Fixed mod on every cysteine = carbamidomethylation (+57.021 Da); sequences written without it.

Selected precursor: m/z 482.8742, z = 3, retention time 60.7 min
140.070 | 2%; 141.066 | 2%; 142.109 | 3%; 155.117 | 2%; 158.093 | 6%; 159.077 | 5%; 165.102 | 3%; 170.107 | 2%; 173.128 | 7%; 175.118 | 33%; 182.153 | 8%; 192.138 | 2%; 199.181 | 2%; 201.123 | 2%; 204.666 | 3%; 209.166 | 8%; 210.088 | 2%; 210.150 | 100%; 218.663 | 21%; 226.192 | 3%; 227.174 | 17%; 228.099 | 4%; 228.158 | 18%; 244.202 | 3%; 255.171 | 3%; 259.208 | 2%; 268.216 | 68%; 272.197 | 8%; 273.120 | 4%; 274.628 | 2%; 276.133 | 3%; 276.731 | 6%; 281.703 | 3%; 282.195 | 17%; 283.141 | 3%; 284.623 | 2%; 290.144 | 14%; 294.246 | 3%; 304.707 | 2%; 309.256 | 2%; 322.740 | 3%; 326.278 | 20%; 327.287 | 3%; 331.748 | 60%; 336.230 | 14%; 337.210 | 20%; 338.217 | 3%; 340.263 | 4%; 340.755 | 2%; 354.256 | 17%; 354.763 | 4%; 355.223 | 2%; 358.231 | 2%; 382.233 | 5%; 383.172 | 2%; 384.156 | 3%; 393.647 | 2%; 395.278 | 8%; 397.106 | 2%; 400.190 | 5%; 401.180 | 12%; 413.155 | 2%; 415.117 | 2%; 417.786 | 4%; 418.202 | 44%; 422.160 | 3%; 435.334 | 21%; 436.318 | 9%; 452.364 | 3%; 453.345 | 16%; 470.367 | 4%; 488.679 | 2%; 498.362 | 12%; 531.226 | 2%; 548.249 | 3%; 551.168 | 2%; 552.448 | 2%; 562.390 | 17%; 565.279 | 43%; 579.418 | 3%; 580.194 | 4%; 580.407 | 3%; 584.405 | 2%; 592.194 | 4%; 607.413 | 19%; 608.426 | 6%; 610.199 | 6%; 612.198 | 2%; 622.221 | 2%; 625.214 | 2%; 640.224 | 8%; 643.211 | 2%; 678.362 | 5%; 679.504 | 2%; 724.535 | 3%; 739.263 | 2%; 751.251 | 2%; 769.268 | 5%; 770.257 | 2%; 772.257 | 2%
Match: ASSIIDELFQDR plus an iron(III) ion in place of three protons (+52.911 Da), site not determined, 90%
Protein match: Clusterin (CLU, P10909)
Protein positions: 183-194
Taxon: Homo sapiens
Annotated peaks: [(418.202, "y3"), (565.279, "y4"), (175.118, "y1"), (290.144, "y2"), (401.180, "y3-NH3"), (640.224, "b6"), (158.093, "y1-NH3"), (678.362, "y5"), (159.077, "b2"), (769.268, "b7"), (400.190, "y3-H2O"), (273.120, "y2-NH3"), (228.099, "b3-H2O"), (283.141, "y4++"), (548.249, "y4-NH3"), (751.251, "b7-H2O"), (274.628, "y4-NH3++"), (141.066, "b2-H2O")]

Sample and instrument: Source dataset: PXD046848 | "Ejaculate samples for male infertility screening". The sample was sourced from Homo sapiens. Recorded for this sample: material: whole ejaculate; clinical group: healthy normozoospermic fertile. Enzymatic digestion was performed using trypsin. MS/MS acquired on Q Exactive HF.